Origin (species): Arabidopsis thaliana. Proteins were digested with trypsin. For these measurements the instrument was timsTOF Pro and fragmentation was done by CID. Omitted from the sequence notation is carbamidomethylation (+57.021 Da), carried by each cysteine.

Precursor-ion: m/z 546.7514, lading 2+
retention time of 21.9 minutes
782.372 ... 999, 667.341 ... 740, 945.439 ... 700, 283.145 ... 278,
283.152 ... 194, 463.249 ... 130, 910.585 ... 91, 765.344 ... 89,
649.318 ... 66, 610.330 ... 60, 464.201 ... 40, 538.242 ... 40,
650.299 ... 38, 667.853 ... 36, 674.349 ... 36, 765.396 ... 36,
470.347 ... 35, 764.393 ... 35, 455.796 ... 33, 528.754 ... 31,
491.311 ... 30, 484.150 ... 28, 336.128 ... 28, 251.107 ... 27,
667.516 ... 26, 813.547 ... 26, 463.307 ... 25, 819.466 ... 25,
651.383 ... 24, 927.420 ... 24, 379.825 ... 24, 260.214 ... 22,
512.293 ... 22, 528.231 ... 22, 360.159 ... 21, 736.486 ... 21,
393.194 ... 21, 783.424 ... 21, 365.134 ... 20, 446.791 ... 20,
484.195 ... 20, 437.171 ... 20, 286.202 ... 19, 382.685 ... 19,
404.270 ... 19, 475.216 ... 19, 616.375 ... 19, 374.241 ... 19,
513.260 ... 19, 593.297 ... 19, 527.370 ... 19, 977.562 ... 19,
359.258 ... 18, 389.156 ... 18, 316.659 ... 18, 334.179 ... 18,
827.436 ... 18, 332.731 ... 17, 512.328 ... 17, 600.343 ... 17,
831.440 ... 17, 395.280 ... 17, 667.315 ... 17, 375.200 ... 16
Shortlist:
* FYDGFCKR [98%]
Calculated mass: 1091.4859 Da
Mass error: +2.2 ppm
Explained intensity: 67%
Protein match: Probable alpha,alpha-trehalose-phosphate synthase [UDP-forming] 7 (TPS7, Q9LMI0)
Position in protein: 143-150
Species: Arabidopsis thaliana
Order taken from the database: G4-F5, C6-R8
Assignments:
m/z 283.15: a(2)
m/z 382.69: y(6)-H2O^2
m/z 463.25: y(3)
m/z 538.24: p-NH3^2
m/z 593.30: y(4)-NH3
m/z 650.30: y(5)-NH3
m/z 667.34: y(5)
m/z 765.34: y(6)-NH3
m/z 782.37: y(6)
m/z 927.42: y(7)-H2O
m/z 945.44: y(7)